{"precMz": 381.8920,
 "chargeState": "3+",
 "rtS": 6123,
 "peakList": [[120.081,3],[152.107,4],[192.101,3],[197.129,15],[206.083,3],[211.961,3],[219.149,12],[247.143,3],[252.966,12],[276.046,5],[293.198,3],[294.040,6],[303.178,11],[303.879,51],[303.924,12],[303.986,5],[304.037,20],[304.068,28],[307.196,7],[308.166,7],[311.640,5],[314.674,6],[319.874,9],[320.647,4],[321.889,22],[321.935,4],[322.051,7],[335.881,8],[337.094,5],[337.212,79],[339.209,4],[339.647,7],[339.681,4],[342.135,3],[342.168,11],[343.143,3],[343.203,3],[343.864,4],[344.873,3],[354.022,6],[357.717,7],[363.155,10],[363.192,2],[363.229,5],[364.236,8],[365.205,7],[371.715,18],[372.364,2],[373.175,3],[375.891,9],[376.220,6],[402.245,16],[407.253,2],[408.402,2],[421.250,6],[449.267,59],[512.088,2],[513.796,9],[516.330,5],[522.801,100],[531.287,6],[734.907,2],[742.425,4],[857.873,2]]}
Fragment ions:
120.081 F immonium
219.149 a2
247.143 b2
303.178 y2
307.196 b5++
314.674 y5++
371.715 b6++
375.891 p-H2O+++
376.220 p-NH3+++
402.245 y3
421.250 b7++
449.267 y7++
513.796 y8-H2O++
516.330 b4
522.801 y8++
531.287 y4
742.425 b6
Rank 1: VFRLPEVQR (confident, 99%)
Modifications: none; Chemical formula: C52H86N16O13; Intensity explained: 40%; Cleavages seen: 6 of 8; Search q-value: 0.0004; Organism: Homo sapiens; Order taken from the database: R3-L4, Q8-R9

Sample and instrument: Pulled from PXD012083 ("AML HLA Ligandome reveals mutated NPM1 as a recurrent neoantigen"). Sample: Homo sapiens. No enzymatic digestion preceded the measurement of these peptides. Ion dissociation was performed by CID.